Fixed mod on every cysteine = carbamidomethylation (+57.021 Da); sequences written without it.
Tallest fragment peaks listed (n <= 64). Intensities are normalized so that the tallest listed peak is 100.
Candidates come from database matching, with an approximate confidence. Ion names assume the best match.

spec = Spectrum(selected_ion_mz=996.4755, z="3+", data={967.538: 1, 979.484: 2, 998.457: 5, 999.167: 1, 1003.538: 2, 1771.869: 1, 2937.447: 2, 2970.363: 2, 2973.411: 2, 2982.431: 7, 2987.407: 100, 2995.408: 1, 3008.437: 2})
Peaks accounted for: 967.538 = b10 | 1771.869 = b19 | 2987.407 = prec
Sequences that fit:
- LPGPSLISTTPASSSSSNSSSPSPSDTSSHK (0.60)
Measured neutral mass: 2986.405 Da

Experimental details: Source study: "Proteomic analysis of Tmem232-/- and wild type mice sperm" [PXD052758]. Species sampled: Mus musculus. Sample conditions: material: sperm from caudal epididymis; time: 8 weeks old; multiplexed genotypes: Tmem232 knockout and wild type. Protein cleavage by trypsin. Acquired on timsTOF Pro. Processing: isotope clusters collapsed and converted to charge 1; other peaks left as measured.